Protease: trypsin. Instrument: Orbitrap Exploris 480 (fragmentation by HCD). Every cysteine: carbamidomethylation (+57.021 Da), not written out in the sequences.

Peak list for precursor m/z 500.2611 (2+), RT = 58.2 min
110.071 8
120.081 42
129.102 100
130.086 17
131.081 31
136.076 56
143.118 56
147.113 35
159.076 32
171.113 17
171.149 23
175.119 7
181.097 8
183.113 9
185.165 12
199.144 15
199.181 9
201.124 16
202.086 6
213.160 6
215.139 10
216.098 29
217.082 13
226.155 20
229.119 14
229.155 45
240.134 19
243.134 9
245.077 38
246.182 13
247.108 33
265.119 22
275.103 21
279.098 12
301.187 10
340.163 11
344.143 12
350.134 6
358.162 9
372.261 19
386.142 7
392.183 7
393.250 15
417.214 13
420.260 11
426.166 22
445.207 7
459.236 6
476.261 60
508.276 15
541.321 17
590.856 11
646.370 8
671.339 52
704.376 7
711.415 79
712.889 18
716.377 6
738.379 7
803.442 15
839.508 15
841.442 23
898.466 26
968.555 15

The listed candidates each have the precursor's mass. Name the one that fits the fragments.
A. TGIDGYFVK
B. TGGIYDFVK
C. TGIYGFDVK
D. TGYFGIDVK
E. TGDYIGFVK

B fits best. b and y ions with a match: 6 for A, 9 for B, 6 for C, 5 for D and 6 for E.

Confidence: 0.99
Matched peaks: immonium F = 120.08, y1-H2O = 129.10, y1-NH3 = 130.09, a2 = 131.08, immonium Y = 136.08, y1 = 147.11, b2 = 159.08, b3 = 216.10, y2-NH3 = 229.16, y2 = 246.18, internal IYD = 392.18, y3 = 393.25, internal YDF = 426.17, y4 = 508.28, y5 = 671.34, y7 = 841.44, y8 = 898.47